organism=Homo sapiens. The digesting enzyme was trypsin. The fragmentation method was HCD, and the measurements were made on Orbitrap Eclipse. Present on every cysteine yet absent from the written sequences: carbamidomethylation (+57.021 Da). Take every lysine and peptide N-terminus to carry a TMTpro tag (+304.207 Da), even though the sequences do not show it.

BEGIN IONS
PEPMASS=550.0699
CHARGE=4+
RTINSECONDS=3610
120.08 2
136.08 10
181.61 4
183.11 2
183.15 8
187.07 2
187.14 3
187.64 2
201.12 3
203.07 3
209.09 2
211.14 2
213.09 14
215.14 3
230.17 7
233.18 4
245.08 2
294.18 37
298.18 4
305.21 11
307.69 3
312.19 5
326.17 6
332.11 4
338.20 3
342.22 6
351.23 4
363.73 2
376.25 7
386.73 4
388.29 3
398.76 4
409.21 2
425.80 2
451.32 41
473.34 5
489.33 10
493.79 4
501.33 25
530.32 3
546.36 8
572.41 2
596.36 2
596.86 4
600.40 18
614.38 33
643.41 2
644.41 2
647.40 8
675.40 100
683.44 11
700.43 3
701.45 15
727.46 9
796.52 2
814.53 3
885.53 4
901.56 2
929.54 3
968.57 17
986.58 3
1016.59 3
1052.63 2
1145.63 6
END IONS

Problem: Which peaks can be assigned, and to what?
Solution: 451.32 [y1] | 614.38 [y2] | 307.69 [y2^2+] | 727.46 [y3] | 1052.63 [y6] | 501.33 [b2] | 600.40 [b3] | 701.45 [b4] | 814.53 [b5] | 901.56 [b6] | 1016.59 [b7] | 1145.63 [b8] | 683.44 [b4-H2O] | 796.52 [b5-H2O] | 473.34 [a2] | 572.41 [a3] | 326.17 [internal PDI] | 332.11 [internal SDE] | 136.08 [imm(Y)] | 305.21 [intact tag]

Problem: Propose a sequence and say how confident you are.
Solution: PVVTISDEPDILYK (prob. 99%)

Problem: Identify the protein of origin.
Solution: Small ribosomal subunit protein uS10m (MRPS10, P82664), residues 61 to 74.